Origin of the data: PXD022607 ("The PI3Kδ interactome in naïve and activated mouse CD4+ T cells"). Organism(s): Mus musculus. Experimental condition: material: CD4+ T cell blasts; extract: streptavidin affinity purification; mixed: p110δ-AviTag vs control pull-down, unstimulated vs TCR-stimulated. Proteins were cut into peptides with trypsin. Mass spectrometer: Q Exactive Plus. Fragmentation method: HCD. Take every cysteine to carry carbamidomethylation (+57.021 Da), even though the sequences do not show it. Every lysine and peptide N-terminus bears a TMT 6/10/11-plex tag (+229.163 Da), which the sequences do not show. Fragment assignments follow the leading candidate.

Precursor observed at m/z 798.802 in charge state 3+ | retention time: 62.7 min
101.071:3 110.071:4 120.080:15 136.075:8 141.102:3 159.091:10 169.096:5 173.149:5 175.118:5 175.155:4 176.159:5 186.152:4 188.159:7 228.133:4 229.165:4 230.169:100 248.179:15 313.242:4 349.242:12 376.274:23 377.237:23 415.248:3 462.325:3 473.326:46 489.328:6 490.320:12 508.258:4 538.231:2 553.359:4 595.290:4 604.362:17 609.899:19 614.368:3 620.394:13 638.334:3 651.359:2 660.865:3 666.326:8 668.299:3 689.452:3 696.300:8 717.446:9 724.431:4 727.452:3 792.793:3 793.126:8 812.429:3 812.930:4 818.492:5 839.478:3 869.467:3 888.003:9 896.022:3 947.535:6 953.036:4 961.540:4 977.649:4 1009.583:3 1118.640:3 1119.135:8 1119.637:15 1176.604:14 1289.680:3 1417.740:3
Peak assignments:
376.274  y1
473.326  y2
620.394  y3
977.649  y4
489.328  y4++
553.359  y5++
609.899  y6++
724.431  y8++
839.478  y10++
896.022  y11++
953.036  y12++
1009.583  y13++
377.237  b1
490.320  b2
604.362  b3
717.446  b4
818.492  b5
947.535  b6
1176.604  b8
1289.680  b9
1417.740  b10
888.003  b11++
961.540  b12++
349.242  a1
462.325  a2
689.452  a4
792.793  p-H2O+++
793.126  p-NH3+++
228.133  LN internal
101.071  imm Q
120.080  imm F
230.169  tag ion
Proposed peptide: FLNLTENDIQKFPK
Assignment confidence: confident, 99%
Next best: none
Modifications: only the fixed ones | Elemental formula: C103[13C]12H183N22[15N]3O29 | Theoretical neutral mass: 2393.3927 Da | Bond coverage: 12 of 13 | Neutral mass: 2393.384 Da